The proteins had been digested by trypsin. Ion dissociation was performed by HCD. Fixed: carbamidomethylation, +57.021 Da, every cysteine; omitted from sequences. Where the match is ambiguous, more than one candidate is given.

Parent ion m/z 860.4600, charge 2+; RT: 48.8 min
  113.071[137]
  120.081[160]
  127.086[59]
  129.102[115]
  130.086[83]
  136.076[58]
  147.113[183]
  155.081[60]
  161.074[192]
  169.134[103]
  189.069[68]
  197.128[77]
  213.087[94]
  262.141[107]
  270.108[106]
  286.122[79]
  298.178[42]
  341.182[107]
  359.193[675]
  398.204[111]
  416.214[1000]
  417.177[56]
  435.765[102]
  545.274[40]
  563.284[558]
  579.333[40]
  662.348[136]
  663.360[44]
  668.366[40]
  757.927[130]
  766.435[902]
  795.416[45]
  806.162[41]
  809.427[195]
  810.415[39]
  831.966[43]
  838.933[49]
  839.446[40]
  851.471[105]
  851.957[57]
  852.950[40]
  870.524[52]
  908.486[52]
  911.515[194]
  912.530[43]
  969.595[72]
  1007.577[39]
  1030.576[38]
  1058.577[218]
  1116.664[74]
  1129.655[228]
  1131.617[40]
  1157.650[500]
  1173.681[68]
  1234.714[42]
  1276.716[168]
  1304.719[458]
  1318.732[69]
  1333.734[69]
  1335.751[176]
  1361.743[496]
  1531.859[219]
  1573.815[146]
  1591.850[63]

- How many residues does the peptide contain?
  16 residues in total.

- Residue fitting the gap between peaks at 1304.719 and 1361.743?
  Gap: 57.024 | Match: glycine (G) | Residue mass: 57.021

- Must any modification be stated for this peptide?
  Modifications to report: none.

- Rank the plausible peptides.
  - GMPVTARVVFVFGPDK | 0.90

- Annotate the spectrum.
  120.081 (imm F), 127.086 (int GP-CO), 129.102 (y1-H2O+), 130.086 (y1-NH3+), 147.113 (y1+), 155.081 (int GP), 161.074 (a2+), 169.134 (int PV-CO), 189.069 (b2+), 197.128 (int PV), 213.087 (int PD), 262.141 (y2+), 270.108 (int GPD), 286.122 (b3+), 298.178 (int PVT), 341.182 (y3-H2O+), 359.193 (y3+), 398.204 (y4-H2O+), 416.214 (y4+), 417.177 (int FGPD), 545.274 (y5-H2O+), 563.284 (y5+), 579.333 (b11++), 662.348 (y6+), 668.366 (y12++), 757.927 (y14-NH3++), 766.435 (y14++), 795.416 (b8-NH3+), 809.427 (y7+), 831.966 (y15++), 851.471 (precursor-H2O++), 851.957 (precursor-NH3++), 908.486 (y8+), 911.515 (b9+), 1058.577 (b10+), 1129.655 (a11+), 1157.650 (b11+), 1234.714 (y11+), 1276.716 (a12+), 1304.719 (b12+), 1318.732 (y12-NH3+), 1335.751 (y12+), 1361.743 (b13+), 1531.859 (y14+), 1573.815 (b15+)

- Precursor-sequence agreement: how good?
  The theoretical m/z is 860.4662, which gives an error of -7.2 ppm.